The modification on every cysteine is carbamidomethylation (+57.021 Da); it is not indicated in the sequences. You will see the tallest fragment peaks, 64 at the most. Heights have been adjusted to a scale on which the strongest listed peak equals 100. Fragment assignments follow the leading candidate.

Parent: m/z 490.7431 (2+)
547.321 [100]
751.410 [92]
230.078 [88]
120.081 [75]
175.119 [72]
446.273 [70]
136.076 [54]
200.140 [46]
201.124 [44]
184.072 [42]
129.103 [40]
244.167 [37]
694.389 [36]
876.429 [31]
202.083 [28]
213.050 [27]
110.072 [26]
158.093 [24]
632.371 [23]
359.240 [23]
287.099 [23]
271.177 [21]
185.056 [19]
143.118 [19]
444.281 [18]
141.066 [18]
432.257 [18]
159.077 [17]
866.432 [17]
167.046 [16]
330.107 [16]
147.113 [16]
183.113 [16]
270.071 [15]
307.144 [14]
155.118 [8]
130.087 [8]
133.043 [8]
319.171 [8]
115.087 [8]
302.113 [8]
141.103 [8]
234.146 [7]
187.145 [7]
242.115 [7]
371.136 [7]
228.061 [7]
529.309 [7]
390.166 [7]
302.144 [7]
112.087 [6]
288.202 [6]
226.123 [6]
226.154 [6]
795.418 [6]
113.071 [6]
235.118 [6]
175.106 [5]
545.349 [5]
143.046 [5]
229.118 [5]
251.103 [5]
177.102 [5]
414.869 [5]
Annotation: 175.119 = y1+; 288.202 = y2+; 359.240 = y3+; 446.273 = y4+; 547.321 = y5+; 694.389 = y6+; 751.410 = y7+; 866.432 = y8+; 230.078 = b2+; 287.099 = b3+; 158.093 = y1-NH3+; 271.177 = y2-NH3+; 529.309 = y5-H2O+; 213.050 = b2-NH3+; 270.071 = b3-NH3+; 202.083 = a2+; 141.066 = internal SA-H2O; 159.077 = internal SA; 112.087 = immonium R-NH3; 120.081 = immonium F
Likeliest peptide: NDGFTSALR
Conf.: 99%
Other contenders: n/a
PTMs: none
Calculated mass: 979.4723 Da
Error: -0.7 ppm
Intensity explained: 53%
Bond coverage: 8 of 8
Stretches of unproven order: none

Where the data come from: The analysed material came from Neurospora crassa. Sample conditions: strain: FGSC 2489; genotype: wild type; medium: Vogel's salts, pre-grown on 2% sucrose; treatment: D-xylose; dose: 2 mM; time: 2 minute. The enzyme used for digestion was trypsin. Instrument: Q Exactive.